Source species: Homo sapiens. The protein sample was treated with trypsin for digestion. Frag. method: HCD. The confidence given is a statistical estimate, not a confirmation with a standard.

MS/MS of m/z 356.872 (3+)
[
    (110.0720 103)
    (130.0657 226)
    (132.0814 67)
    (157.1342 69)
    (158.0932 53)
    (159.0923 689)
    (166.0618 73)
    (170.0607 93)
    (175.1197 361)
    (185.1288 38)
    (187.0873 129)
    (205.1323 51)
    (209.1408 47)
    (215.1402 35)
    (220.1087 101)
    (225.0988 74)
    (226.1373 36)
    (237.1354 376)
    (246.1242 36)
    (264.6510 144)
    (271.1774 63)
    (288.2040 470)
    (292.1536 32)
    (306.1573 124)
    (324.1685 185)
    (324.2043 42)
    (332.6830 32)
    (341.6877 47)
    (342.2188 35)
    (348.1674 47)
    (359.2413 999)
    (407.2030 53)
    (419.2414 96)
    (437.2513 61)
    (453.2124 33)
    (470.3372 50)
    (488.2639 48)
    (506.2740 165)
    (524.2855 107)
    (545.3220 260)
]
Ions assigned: immonium H (110.0720), int AL-CO (157.1342), y1-NH3+ (158.0932), immonium W (159.0923), y1+ (175.1197), int AL (185.1288), a2+ (209.1408), int HS (225.0988), b2+ (237.1354), y4-NH3++ (264.6510), y2-NH3+ (271.1774), y2+ (288.2040), b3-H2O+ (306.1573), b3+ (324.1685), y3-NH3+ (342.2188), y3+ (359.2413), b4-H2O+ (419.2414), b4+ (437.2513), b5-H2O+ (506.2740), b5+ (524.2855), y4+ (545.3220)
Proposed sequence: VHSLSWALR
Confidence: 99%
Runners-up: none
Theoretical neutral mass: 1067.5876 Da
Matched intensity: 79%
Cleavages seen: 7 of 8
Protein match: tRNA (34-2'-O)-methyltransferase regulator WDR6 (WDR6, Q9NNW5)
Residues: 438-446
Order not fixed by the main ion series: V1-H2